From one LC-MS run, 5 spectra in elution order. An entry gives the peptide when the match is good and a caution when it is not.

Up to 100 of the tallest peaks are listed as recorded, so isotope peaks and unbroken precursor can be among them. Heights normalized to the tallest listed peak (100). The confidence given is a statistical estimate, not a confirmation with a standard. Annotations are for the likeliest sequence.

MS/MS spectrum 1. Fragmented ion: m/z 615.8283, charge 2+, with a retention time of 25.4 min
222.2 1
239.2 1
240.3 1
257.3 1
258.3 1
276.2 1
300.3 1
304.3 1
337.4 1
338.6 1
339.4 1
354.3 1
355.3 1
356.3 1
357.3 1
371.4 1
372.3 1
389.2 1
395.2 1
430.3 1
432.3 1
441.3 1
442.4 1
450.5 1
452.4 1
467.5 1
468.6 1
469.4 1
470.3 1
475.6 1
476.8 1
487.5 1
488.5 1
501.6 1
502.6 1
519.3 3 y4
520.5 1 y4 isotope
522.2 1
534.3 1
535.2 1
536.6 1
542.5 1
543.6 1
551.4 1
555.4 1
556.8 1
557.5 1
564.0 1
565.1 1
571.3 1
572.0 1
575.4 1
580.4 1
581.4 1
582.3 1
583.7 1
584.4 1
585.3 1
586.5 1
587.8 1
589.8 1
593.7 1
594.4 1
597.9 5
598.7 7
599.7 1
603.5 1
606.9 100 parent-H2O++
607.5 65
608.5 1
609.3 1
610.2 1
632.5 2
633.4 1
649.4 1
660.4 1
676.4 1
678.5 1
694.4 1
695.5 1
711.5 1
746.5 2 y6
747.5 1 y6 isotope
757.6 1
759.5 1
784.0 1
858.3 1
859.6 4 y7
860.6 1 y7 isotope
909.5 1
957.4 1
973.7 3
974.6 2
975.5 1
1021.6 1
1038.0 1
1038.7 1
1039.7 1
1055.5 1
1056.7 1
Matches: {"QKN[+0.9840]LNLSQER": 0.65, "QKNLNLSQER with an M+1 precursor": 0.20}

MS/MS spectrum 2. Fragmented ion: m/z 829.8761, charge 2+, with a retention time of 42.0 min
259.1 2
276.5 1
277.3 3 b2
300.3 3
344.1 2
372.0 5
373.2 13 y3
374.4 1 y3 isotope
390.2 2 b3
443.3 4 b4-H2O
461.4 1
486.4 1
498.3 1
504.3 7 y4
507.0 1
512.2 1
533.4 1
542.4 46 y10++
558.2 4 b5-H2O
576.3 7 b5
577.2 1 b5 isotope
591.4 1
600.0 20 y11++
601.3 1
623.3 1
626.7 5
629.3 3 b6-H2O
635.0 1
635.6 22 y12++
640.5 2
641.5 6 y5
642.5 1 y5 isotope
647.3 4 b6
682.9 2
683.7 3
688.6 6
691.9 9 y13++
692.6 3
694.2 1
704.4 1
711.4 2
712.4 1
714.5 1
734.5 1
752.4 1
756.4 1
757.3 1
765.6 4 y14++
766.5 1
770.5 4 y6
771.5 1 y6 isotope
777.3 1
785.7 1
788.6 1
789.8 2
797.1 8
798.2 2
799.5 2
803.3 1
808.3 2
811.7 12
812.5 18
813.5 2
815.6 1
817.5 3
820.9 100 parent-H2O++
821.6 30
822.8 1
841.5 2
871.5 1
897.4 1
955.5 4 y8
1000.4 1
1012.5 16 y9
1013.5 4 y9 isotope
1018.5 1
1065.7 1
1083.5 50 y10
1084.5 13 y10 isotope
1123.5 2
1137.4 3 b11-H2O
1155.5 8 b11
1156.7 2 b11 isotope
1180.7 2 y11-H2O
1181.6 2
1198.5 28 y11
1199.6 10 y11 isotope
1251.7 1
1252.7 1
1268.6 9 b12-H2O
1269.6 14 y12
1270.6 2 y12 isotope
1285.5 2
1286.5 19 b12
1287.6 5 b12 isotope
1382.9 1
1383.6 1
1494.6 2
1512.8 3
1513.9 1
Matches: {"EFIAN[+0.9840]AGNAEHMPEK": 0.99}
Calculated mass: 1657.7406 Da; Precursor error: -1.8 ppm; Cleavages seen: 11 of 14; From protein: Biopolymer transport protein ExbD/TolR (BatF92_33550, A0A139JTP0); Order not fixed by the main ion series: N8-A9, P13-K15

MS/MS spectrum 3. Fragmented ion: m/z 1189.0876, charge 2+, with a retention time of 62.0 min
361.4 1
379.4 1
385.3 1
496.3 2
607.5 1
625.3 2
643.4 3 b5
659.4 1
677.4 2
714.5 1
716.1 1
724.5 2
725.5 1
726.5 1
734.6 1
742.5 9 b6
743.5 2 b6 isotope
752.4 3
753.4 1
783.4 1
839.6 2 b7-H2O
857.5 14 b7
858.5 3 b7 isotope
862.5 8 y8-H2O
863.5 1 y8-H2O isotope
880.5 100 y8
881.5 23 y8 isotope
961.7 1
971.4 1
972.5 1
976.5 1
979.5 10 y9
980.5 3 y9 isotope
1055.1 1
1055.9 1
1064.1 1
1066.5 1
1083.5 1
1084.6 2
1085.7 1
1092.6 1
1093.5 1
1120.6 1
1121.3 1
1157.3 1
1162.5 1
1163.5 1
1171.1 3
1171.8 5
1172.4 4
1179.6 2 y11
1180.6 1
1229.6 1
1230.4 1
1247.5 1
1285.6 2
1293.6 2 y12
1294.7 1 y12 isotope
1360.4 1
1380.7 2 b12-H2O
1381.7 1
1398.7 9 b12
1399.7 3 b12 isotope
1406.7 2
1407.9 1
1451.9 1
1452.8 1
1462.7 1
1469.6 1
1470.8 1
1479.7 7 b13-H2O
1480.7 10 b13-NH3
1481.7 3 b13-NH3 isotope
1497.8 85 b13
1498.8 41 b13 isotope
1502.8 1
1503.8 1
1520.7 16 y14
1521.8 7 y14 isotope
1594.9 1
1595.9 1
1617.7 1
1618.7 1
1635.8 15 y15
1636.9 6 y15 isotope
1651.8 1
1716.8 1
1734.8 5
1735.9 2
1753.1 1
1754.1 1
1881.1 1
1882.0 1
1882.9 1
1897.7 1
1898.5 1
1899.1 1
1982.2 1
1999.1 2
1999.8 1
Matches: {"HLQTYVN[+0.9840]NLNSLVPGTEYEGK": 0.95}
Calculated mass: 2376.1598 Da; Precursor error: +0.4 ppm; Cleavages seen: 7 of 20; Order not fixed by the main ion series: H1-Y5, N8-L9, S11-L12, P14-K21

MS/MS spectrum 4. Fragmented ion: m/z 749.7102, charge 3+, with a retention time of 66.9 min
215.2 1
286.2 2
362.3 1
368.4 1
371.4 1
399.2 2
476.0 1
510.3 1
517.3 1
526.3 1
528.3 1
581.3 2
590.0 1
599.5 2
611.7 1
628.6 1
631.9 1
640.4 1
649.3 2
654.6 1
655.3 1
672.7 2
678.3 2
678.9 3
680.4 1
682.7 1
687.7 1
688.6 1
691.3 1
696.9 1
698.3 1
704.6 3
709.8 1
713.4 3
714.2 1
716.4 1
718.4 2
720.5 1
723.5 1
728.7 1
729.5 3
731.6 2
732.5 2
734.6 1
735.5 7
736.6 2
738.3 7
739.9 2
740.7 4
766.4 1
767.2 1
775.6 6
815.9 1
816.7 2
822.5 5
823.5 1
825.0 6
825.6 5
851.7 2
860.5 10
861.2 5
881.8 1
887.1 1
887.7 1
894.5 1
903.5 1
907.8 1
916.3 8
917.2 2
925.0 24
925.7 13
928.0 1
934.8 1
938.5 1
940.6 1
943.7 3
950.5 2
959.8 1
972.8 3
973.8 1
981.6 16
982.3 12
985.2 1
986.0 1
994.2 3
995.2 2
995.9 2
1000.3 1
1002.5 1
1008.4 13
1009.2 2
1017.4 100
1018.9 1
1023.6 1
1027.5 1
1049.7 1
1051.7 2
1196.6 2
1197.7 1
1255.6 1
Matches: unassigned

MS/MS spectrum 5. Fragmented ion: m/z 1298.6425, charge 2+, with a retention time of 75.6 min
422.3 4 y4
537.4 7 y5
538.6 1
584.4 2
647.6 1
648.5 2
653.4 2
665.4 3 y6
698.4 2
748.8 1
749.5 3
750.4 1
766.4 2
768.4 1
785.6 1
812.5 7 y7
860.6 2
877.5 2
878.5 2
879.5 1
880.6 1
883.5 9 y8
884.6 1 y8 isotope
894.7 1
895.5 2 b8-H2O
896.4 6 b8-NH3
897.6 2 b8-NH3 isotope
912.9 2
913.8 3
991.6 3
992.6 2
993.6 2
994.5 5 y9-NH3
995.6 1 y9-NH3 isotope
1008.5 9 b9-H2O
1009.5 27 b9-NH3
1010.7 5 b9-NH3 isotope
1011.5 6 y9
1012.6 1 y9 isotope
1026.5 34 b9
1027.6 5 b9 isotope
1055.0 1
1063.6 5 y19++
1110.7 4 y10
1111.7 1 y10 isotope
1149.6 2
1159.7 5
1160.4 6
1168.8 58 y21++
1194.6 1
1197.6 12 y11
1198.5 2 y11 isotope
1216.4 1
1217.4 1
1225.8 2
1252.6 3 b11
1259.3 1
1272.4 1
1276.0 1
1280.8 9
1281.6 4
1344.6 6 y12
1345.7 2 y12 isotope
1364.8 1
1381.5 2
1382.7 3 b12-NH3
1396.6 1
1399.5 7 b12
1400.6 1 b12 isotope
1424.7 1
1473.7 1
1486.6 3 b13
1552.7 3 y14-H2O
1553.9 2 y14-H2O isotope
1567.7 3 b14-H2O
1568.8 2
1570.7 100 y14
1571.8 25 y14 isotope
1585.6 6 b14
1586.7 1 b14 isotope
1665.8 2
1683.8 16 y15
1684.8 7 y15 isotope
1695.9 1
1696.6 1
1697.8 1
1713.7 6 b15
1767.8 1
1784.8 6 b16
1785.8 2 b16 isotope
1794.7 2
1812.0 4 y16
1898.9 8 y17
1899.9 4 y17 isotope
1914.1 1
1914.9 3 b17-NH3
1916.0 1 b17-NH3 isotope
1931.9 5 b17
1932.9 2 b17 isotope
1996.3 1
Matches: {"MEPILNSQLPEFSVQAFQN[+0.9840]GAFK": 0.95}
Calculated mass: 2595.2679 Da; Precursor error: +1.0 ppm; Cleavages seen: 15 of 22; From protein: Alkyl hydroperoxide reductase C (BT_2812, Q8A3Z2); Order not fixed by the main ion series: M1-E2, P3-I4, L5-N6, P10-E11, G20-K23

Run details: Source organism: Bacteroides thetaiotaomicron. Bacteroides thetaiotaomicron strain 3731 was grown on seaweed-derived carrageenan or galactose as the sole carbon source, in triplicate. Soluble, secreted and membrane proteomes were enriched and analysed by LC-MS/MS to find proteins used in seaweed polysaccharide degradation. Sample conditions: strain: 3731. The protease here was trypsin. Recorded with CID fragmentation (instrument: LTQ Orbitrap Classic). Low-resolution MS/MS; allow 0.5 m/z on fragment masses.